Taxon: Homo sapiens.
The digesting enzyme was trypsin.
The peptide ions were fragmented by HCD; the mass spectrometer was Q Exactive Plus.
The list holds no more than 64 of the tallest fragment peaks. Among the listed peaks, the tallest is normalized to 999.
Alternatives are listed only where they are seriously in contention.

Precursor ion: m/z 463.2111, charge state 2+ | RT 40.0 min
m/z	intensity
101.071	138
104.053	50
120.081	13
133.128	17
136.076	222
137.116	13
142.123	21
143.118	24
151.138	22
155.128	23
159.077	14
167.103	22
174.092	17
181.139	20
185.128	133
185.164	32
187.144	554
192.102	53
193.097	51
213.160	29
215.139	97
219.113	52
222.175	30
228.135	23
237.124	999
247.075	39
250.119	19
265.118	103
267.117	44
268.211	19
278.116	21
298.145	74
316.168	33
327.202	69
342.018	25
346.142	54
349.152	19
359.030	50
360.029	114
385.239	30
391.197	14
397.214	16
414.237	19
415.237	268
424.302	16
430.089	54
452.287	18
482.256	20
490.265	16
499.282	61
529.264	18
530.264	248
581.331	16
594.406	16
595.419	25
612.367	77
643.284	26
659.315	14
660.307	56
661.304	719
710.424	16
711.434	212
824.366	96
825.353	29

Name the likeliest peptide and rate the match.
{"TYMDVMR(+10.01)": 0.99}

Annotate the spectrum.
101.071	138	?
104.053	50	Imm-M
120.081	13	?
133.128	17	?
136.076	222	Imm-Y
137.116	13	?
142.123	21	?
143.118	24	?
151.138	22	?
155.128	23	?
159.077	14	?
167.103	22	?
174.092	17	?
181.139	20	?
185.128	133	y1
185.164	32	?
187.144	554	?
192.102	53	?
193.097	51	?
213.160	29	?
215.139	97	?
219.113	52	?
222.175	30	?
228.135	23	?
237.124	999	a2
247.075	39	int MD
250.119	19	?
265.118	103	b2
267.117	44	?
268.211	19	?
278.116	21	?
298.145	74	?
316.168	33	y2
327.202	69	?
342.018	25	?
346.142	54	int MDV
349.152	19	?
359.030	50	?
360.029	114	?
385.239	30	?
391.197	14	?
397.214	16	?
414.237	19	?
415.237	268	y3
424.302	16	?
430.089	54	?
452.287	18	?
482.256	20	?
490.265	16	?
499.282	61	?
529.264	18	?
530.264	248	y4
581.331	16	?
594.406	16	?
595.419	25	?
612.367	77	?
643.284	26	?
659.315	14	?
660.307	56	?
661.304	719	y5
710.424	16	?
711.434	212	?
824.366	96	y6
825.353	29	?

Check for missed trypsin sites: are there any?
No missed cleavages.

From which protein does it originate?
Splicing factor 3B subunit 1 (SF3B1, O75533), residues 151 to 157.

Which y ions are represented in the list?
y1, y2, y3, y4, y5 and y6.

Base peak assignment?
m/z 237.124 is identified as a2, representing the first 2 residues (TY), charge 1+, minus CO.